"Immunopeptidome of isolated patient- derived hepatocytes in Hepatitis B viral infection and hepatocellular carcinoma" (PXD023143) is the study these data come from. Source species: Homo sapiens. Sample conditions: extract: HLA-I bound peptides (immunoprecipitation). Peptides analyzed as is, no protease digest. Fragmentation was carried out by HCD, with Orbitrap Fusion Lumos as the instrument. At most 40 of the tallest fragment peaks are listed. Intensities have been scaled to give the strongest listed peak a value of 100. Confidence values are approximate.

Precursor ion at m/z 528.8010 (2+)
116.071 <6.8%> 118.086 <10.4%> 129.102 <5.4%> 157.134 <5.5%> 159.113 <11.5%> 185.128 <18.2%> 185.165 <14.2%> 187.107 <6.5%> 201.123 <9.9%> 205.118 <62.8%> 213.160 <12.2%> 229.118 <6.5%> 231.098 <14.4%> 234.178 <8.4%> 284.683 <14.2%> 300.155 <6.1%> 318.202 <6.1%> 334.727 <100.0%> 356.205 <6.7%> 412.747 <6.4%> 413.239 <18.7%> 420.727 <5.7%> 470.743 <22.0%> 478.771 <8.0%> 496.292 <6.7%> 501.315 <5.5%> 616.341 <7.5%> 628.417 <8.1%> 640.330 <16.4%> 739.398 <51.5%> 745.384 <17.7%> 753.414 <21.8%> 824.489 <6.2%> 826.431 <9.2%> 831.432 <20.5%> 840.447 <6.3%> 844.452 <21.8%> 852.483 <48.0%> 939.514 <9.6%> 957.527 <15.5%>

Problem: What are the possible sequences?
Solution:
1) VPKEEGVISV (0.99)

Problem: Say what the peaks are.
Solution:
118.086 → y1
187.107 → y2-H2O
205.118 → y2
318.202 → y3
640.330 → b6
739.398 → b7
824.489 → a8
852.483 → b8
939.514 → b9
957.527 → y9

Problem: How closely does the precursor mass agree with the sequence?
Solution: Theoretical m/z = 528.8004, thus error = +1.1 ppm.

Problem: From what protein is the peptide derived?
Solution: WD repeat and FYVE domain-containing protein 2 (WDFY2, Q96P53), residues 33 to 42.

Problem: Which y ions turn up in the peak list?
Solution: y1, y2, y3 and y9.

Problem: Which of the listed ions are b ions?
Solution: b6, b7, b8 and b9.